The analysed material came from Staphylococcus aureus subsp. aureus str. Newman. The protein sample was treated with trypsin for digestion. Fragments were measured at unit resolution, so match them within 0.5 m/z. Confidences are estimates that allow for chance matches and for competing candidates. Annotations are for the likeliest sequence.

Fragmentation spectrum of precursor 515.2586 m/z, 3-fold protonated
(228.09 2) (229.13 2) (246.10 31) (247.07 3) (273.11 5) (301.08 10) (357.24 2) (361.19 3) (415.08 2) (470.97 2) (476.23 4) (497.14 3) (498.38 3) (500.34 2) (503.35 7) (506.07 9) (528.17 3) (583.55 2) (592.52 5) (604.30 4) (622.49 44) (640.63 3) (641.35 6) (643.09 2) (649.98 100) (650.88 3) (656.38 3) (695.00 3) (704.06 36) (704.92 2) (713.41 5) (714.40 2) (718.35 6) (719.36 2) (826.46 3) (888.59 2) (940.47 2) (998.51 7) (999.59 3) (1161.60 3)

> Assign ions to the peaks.
  246.10 y2 +AR
  361.19 y3 +D
  476.23 y4 +D
  604.30 y5 +K
  718.35 y6 +N
  622.49 y12^2
  704.06 y13^2 +Y
  301.08 b2 +HY
  528.17 b5 +GGL
  656.38 b6 +Q
  713.41 b7 +G
  826.46 b8 +L
  940.47 b9 +N
  592.52 b11^2 +KD
  649.98 b12^2 +D
  998.51 y9-18
  695.00 y13-18^2
  273.11 a2
  714.40 b7 isotope
  719.36 y6 isotope
  999.59 y9-18 isotope

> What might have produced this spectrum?
HYGGLQGLNKDDAR
How sure: almost certain

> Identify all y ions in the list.
y2, y3, y4, y5, y6, y12 and y13.